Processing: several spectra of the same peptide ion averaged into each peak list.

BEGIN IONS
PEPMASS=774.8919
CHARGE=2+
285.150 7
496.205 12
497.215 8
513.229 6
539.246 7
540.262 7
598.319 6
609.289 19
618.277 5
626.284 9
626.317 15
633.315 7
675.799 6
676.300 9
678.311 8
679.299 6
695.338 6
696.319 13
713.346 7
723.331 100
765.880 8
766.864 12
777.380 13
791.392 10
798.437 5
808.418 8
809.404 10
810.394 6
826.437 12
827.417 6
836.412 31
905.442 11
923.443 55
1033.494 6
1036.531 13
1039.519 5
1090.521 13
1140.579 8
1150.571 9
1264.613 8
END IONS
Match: GAGVNNLSLPSGSYGR 99%
PTMs: none; Share of listed intensity explained: 76%; Bonds covered: 8 of 15
Interpreted peaks:
b4: 285.150
b6-NH3: 496.205
b6-NH3 13C: 497.215
b6: 513.229
y5: 539.246
a7: 598.319
b7-NH3: 609.289
y6: 626.284
b7: 626.317
b8-H2O: 695.338
b8-NH3: 696.319
b8: 713.346
y7: 723.331
p-H2O^2: 765.880
a9: 798.437
b9-H2O: 808.418
b9-NH3: 809.404
b9-NH3 13C: 810.394
b9: 826.437
y8: 836.412
y9-H2O: 905.442
y9: 923.443
y10: 1036.531
y11: 1150.571
y12: 1264.613

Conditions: The sample is from Zea mays. The data were collected using CID fragmentation.